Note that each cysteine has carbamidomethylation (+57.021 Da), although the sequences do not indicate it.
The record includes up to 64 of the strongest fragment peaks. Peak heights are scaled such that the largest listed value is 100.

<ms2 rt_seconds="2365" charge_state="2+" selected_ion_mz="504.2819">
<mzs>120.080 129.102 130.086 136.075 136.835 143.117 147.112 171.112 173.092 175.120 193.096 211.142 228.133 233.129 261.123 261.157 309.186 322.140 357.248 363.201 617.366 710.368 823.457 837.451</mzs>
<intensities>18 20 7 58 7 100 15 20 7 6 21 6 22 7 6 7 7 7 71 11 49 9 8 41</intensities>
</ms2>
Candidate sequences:
* GLGYPYPLK: 98%
Modified residues: none
Formula: C50H74N10O12
Precursor error: +0.5 ppm
Explained intensity: 81%
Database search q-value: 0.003
From protein: Kinetochore protein ndc-80 (ndc-80, Q17635)
Species: Caenorhabditis elegans
Observed mass: 1006.549 Da
Assignments: 147.112 (y1) | 357.248 (y3) | 617.366 (y5) | 309.186 (y5²⁺) | 837.451 (y7) | 171.112 (b2) | 228.133 (b3) | 129.102 (y1-H2O) | 130.086 (y1-NH3) | 143.117 (a2) | 211.142 (PL internal) | 233.129 (YP-CO internal) | 261.123 (YP internal) | 136.075 (imm(Y))

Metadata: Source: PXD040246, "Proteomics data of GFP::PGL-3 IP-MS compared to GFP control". Sample source (organism): Caenorhabditis elegans. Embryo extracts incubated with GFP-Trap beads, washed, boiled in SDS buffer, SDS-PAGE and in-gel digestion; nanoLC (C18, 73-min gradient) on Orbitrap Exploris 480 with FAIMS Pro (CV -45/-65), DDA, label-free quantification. Experimental condition: material: embryos; treatment: heat stress (26 °C); extract: GFP-Trap immunoprecipitation. The proteins had been digested by trypsin. Acquisition: HCD on Orbitrap Exploris 480.